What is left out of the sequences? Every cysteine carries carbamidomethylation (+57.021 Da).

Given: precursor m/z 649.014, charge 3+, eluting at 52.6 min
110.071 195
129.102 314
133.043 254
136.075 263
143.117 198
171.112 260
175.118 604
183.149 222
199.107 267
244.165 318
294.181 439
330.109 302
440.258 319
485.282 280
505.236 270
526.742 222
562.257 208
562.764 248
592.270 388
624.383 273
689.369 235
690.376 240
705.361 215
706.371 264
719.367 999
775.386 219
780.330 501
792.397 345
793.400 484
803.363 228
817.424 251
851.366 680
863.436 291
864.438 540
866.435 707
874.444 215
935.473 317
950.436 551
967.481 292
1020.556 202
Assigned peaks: 440.258 y4 | 624.383 y6 +AL | 1020.556 y10 | 817.424 y17++ | 199.107 b2 +TP | 294.181 b3-H2O | 793.400 b17-NH3++ | 171.112 a2 | 110.071 Imm-H
Proposed peptide: TPISGGVQNATSAHALPRPA
How sure: 85%
Other candidates: something else (15%)
PTMs: none; Bonds covered: 5 of 19; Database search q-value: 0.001; Peptide ends: one end was not made by the enzyme; Order not fixed by the main ion series: T1-P2, S4-A10, T11-H14, A15-L16, P17-A20

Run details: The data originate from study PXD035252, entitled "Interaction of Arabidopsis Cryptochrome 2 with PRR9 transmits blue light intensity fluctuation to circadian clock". Material from Arabidopsis thaliana was analysed. Experimental condition: genotype: PRR9:PRR9-GFP transgenic; material: seedlings; treatment: blue light 40 µmol m-2 s-1; time: 5 h blue light from ZT0 (ZT5); medium: MS medium with 3% sucrose; extract: GFP-Trap immunoprecipitation of PRR9-GFP, on-bead trypsin digest. Digestion enzyme: trypsin. Recorded with HCD fragmentation (instrument: Orbitrap Fusion Lumos).